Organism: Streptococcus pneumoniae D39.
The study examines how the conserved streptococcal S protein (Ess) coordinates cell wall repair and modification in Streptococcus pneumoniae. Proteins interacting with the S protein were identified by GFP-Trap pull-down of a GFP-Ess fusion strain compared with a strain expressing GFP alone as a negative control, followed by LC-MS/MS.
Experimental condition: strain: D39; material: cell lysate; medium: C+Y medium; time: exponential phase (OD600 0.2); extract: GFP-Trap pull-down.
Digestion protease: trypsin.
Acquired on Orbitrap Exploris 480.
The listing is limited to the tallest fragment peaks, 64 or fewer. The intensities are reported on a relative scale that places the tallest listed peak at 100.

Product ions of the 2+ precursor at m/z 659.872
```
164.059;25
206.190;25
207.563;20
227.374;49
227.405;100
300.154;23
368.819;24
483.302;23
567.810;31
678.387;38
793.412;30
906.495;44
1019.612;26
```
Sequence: IADLLDKDIFR (confidence 99%)
Molecular formula: C60H99N15O18 | Theoretical neutral mass: 1317.7293 Da | Bond coverage: 5 of 10 | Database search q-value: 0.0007 | Protein match: Adenylosuccinate synthetase (purA, Q04N48) | Measured neutral mass: 1317.729 Da | Order taken from the database: I1-A2, K7-R11
Peak assignments:
b3 300.154
y9++ 567.810
y5 678.387
y6 793.412
y7 906.495